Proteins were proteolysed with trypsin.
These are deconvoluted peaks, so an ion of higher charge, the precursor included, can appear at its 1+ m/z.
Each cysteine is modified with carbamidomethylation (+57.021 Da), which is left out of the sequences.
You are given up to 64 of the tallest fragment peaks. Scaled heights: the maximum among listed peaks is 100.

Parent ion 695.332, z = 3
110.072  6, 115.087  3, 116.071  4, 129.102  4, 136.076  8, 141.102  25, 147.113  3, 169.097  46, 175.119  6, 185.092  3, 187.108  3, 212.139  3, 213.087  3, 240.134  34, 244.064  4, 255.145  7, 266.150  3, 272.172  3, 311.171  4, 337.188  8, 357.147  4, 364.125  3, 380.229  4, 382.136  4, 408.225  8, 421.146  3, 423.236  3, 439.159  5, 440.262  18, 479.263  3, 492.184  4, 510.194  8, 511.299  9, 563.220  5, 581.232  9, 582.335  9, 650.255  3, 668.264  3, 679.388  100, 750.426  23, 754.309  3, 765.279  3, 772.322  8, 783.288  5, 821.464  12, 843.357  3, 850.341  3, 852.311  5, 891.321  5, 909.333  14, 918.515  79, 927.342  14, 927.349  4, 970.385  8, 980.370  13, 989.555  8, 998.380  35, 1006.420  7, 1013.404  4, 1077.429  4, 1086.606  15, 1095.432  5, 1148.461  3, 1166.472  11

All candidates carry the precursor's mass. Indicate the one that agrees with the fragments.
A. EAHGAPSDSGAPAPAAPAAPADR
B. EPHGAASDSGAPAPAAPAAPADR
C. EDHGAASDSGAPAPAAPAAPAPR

Option C.

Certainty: confident, 99%
Annotated peaks:
679.388 y7
918.515 y10
169.097 int. AP
998.380 b11
240.134 int. APA
141.102 int. AP-CO
750.426 y8
440.262 y4
1086.606 y12
909.333 b10-H2O
927.342 b10
980.370 b11-H2O
821.464 y9
1166.472 b13
511.299 y5
581.232 b6
582.335 y6
408.225 int. PAPAA
970.385 a11
989.555 y11
510.194 b5
337.188 int. APAP
255.145 y2-NH3
175.119 y1
110.072 imm. H
783.288 b8
563.220 b6-H2O
852.311 b9-H2O
1095.432 b12
439.159 b4
492.184 b5-H2O
382.136 b3
311.171 int. APAA
1077.429 b12-H2O
364.125 b3-H2O
765.279 b8-H2O
479.263 int. PAAPAA
266.150 int. PAP
423.236 y4-NH3
650.255 b7-H2O
272.172 y2
668.264 b7
421.146 b4-H2O
1148.461 b13-H2O